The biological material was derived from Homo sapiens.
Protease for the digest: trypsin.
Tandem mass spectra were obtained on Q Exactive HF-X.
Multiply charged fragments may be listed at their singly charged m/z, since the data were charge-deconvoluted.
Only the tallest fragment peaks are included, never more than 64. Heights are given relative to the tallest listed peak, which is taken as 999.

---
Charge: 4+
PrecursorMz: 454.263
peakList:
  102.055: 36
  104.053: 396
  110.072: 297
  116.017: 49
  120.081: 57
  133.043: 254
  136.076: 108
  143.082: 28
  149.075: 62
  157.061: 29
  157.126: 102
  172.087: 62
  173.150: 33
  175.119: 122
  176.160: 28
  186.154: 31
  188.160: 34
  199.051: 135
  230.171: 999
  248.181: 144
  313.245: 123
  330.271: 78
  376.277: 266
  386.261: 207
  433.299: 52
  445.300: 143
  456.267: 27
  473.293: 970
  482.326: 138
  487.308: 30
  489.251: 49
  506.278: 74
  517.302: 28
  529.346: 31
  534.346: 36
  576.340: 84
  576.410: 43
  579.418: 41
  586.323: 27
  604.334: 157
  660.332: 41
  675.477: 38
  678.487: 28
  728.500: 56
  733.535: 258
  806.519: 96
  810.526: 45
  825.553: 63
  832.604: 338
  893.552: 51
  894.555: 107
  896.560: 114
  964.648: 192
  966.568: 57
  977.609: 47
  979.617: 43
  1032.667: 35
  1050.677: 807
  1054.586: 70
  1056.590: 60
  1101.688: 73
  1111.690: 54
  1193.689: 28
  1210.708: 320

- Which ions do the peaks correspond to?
  230.171 is tag ion, 473.293 is b2, 1050.677 is y5, 104.053 is M immonium, 832.604 is y3, 1210.708 is y6, 376.277 is y1, 733.535 is y2, 133.043 is C(cam) immonium, 604.334 is b3, 445.300 is a2, 482.326 is y4++, 576.340 is a3, 1032.667 is y5-H2O, 1193.689 is y6-NH3, 586.323 is b3-H2O, 456.267 is b2-NH3

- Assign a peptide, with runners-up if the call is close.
    DK(+229.16)MC(+57.02)SMVK(+229.16)K(+229.16) 0.99

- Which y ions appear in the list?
  y1, y2, y3, y4, y5 and y6.